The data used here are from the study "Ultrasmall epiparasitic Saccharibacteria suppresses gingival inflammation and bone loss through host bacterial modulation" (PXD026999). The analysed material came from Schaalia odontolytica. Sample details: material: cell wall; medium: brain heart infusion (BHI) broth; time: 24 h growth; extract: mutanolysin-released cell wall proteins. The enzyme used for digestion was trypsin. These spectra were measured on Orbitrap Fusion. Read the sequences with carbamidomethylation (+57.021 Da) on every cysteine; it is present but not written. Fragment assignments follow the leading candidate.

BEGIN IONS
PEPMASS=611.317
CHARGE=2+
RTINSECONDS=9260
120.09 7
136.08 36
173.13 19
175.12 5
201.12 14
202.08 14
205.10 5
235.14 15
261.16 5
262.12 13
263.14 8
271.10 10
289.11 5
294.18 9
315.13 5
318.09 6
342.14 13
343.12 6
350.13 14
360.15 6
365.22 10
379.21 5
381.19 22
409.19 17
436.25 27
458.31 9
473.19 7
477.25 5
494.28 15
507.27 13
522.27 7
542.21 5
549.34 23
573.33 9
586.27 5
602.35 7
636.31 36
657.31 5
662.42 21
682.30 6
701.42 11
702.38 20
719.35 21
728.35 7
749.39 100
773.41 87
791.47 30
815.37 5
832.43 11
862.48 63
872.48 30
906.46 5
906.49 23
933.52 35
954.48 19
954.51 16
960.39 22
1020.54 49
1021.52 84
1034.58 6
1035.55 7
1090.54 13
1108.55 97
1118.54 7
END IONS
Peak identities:
175.12,y1
202.08,b2
271.10,b3-H2O
289.11,b3
342.14,b4-H2O
343.12,b4-NH3
360.15,b4
379.21,y3
507.27,y4
636.31,y5
749.39,y6
862.48,y7
933.52,y8
1020.54,y9
Potential peptides:
1. SNSAILEQFGR, secure
PTMs: none
Calculated monoisotopic mass: 1220.6149 Da
Share of listed intensity explained: 29%
Backbone bonds with an ion: 8 of 10
Neutral mass: 1220.619 Da
Residues the ladder does not order: S1-N2, F9-G10